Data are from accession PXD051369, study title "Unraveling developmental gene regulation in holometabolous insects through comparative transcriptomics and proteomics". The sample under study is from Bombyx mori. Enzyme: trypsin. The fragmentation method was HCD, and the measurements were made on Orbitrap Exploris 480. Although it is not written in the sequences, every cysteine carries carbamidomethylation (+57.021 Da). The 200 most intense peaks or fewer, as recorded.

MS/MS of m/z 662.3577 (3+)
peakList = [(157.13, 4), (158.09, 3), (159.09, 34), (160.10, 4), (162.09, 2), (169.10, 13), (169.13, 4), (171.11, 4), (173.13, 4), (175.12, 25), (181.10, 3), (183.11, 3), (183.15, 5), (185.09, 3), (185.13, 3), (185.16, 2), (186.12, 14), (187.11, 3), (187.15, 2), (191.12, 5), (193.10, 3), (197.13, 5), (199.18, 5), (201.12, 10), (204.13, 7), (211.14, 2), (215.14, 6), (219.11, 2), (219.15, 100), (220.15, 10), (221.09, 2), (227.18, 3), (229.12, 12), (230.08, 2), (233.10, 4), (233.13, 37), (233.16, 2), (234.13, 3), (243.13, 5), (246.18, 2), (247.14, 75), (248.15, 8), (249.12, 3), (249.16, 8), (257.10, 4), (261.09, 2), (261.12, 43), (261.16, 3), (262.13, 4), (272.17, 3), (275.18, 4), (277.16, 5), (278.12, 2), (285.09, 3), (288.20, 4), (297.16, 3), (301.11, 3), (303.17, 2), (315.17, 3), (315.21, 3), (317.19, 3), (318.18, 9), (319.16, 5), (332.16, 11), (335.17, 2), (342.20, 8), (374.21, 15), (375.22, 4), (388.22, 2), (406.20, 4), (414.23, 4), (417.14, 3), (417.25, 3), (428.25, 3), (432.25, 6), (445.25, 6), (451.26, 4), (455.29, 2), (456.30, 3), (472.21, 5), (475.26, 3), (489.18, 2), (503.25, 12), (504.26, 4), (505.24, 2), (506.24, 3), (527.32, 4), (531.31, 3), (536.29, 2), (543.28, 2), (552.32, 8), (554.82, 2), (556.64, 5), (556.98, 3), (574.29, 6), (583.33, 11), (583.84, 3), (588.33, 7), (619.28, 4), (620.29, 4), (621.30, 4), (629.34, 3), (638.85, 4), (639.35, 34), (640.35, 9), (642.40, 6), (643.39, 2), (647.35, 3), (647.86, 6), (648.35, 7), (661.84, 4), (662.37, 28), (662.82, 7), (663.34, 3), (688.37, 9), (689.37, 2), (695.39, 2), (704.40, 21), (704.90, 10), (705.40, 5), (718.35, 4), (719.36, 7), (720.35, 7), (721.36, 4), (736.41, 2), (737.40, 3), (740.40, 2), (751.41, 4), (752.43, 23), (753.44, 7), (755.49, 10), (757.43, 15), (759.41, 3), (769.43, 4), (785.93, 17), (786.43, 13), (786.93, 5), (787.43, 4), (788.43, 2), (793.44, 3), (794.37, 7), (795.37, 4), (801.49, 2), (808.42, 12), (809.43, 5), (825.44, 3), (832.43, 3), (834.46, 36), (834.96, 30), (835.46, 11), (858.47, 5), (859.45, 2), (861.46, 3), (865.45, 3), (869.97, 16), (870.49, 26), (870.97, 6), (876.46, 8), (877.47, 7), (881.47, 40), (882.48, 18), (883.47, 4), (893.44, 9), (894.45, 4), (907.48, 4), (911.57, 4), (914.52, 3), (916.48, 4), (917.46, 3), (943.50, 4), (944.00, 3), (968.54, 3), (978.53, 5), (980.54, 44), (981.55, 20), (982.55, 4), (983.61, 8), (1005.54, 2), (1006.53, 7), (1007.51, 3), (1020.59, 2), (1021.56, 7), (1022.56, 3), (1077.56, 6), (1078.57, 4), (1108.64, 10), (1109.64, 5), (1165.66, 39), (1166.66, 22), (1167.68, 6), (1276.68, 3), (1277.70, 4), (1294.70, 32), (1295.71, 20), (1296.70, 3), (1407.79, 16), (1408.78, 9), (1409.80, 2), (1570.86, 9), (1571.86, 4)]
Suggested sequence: VFAPYLEGKVEISTYLR, probability 90%
PTMs: none
Formula: C94H145N21O26
Calculated monoisotopic mass: 1984.0670 Da
Precursor error: -7.9 ppm
Share of listed intensity explained: 66%
Fragment matches: y1-NH3 at 158.09; internal AP at 169.10; internal IS-CO at 173.13; y1 at 175.12; internal IS-H2O at 183.11; internal GK at 186.12; internal IS at 201.12; internal LE-CO at 215.14; a2 at 219.15; a2 iso1 at 220.15; internal VE at 229.12; internal PY-CO at 233.13; internal PY-CO iso1 at 234.13; internal LE at 243.13; b2 at 247.14; b2 iso1 at 248.15; internal YL-CO at 249.16; internal PY at 261.12; internal PY iso1 at 262.13; internal YL at 277.16; y2 at 288.20; internal EGK-H2O at 297.16; internal EGK at 315.17; b3 at 318.18; internal APY at 332.16; internal VEI at 342.20; internal PYL at 374.21; internal YLE at 406.20; internal EGKV at 414.23; internal LEGK at 428.25; internal PYLE at 503.25; internal PYLE iso1 at 504.26; y4 at 552.32; y9++ at 554.82; y14+++ at 556.64; y14+++ iso1 at 556.98; y10++ at 583.33; y10++ iso1 at 583.84; y16+++ at 629.34; y11-H2O++ at 638.85; y5 at 639.35; y5 iso1 at 640.35; y11++ at 647.86; internal PYLEGK at 688.37; internal PYLEGK iso1 at 689.37; y12-H2O++ at 695.39; y12++ at 704.40; y12++ iso1 at 704.90; y12++ iso2 at 705.40; y6 at 752.43; y6 iso1 at 753.44; y13++ at 785.93; y13++ iso1 at 786.43; y13++ iso2 at 786.93; y13++ iso3 at 787.43; y14++ at 834.46; y14++ iso1 at 834.96; y14++ iso2 at 835.46; y15-NH3++ at 861.46; y15++ at 869.97; y7 at 881.47; y7 iso1 at 882.48; y16++ at 943.50; y16++ iso1 at 944.00; y8 at 980.54; y8 iso1 at 981.55; y8 iso2 at 982.55; b9 at 1005.54; y9 at 1108.64; y9 iso1 at 1109.64; y10 at 1165.66; y10 iso1 at 1166.66; y10 iso2 at 1167.68; y11 at 1294.70; y11 iso1 at 1295.71; y11 iso2 at 1296.70; y12 at 1407.79; y12 iso1 at 1408.78; y12 iso2 at 1409.80; y13 at 1570.86; y13 iso1 at 1571.86